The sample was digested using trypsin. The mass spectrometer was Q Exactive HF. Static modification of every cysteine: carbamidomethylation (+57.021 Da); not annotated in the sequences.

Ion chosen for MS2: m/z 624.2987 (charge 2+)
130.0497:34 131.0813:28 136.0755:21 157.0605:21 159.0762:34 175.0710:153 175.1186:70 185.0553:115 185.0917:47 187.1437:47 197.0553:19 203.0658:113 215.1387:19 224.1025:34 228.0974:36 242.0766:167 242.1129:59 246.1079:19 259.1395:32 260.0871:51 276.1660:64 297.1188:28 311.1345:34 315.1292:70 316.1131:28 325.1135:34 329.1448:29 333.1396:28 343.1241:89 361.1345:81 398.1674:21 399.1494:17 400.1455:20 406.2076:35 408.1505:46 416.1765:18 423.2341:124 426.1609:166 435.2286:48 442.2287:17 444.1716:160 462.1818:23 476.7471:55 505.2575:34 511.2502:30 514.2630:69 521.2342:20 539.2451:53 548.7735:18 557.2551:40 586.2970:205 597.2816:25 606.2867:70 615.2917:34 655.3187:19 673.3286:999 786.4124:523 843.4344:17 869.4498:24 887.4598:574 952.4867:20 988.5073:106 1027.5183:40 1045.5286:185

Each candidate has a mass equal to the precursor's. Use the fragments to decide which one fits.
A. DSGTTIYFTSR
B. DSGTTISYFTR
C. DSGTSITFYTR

B = DSGTTISYFTR. For the b and y ions, the match counts are 10 for A, 13 for B and 9 for C.

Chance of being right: 99%
Labelled peaks: 175.1186 -> y1; 276.1660 -> y2; 423.2341 -> y3; 586.2970 -> y4; 673.3286 -> y5; 786.4124 -> y6; 887.4598 -> y7; 988.5073 -> y8; 1045.5286 -> y9; 203.0658 -> b2; 260.0871 -> b3; 361.1345 -> b4; 462.1818 -> b5; 259.1395 -> y2-NH3; 406.2076 -> y3-NH3; 655.3187 -> y5-H2O; 869.4498 -> y7-H2O; 435.2286 -> y7-H2O++; 1027.5183 -> y9-H2O; 514.2630 -> y9-H2O++; 185.0553 -> b2-H2O; 242.0766 -> b3-H2O; 343.1241 -> b4-H2O; 444.1716 -> b5-H2O; 557.2551 -> b6-H2O; 175.0710 -> a2; 333.1396 -> a4; 615.2917 -> prec-H2O++; 131.0813 -> internal GT-CO; 159.0762 -> internal GT; 187.1437 -> internal TI-CO; 215.1387 -> internal TI; 228.0974 -> internal SGT-H2O; 246.1079 -> internal SGT; 398.1674 -> internal SYF; 511.2502 -> internal ISYF; 136.0755 -> imm Y